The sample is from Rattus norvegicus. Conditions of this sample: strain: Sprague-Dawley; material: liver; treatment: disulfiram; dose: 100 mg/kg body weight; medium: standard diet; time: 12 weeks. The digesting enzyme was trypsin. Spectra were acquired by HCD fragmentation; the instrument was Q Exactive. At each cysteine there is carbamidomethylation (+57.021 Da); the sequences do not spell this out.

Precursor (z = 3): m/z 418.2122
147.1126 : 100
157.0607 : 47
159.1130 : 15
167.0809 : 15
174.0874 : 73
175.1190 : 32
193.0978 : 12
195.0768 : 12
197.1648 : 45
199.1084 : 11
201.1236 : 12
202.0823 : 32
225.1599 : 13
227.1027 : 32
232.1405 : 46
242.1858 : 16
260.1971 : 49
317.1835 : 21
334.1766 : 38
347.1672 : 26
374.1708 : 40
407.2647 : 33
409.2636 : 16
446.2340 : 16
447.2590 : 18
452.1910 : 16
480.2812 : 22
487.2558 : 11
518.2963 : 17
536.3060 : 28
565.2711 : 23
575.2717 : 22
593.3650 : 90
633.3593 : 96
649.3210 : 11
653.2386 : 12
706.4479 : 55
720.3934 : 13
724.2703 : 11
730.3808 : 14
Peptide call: GQHELIEVDGR
Certainty: good, 90%
Could also be: -
Modified residues: none; Calculated monoisotopic mass: 1251.6208 Da; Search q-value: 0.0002; Neutral mass: 1251.615 Da; Residues the ladder does not order: G1-E4
What each peak is:
- y1, 175.1190
- y2, 232.1405
- y3, 347.1672
- y3(2+), 174.0874
- y4, 446.2340
- y5, 575.2717
- b4, 452.1910
- b5, 565.2711
Probable second peptide in the scan: NSPEFLK (2+), giving y1 147.1126, b2 202.0823, y2 260.1971, y3 407.2647, y4 536.3060, y5 633.3593, y6 720.3934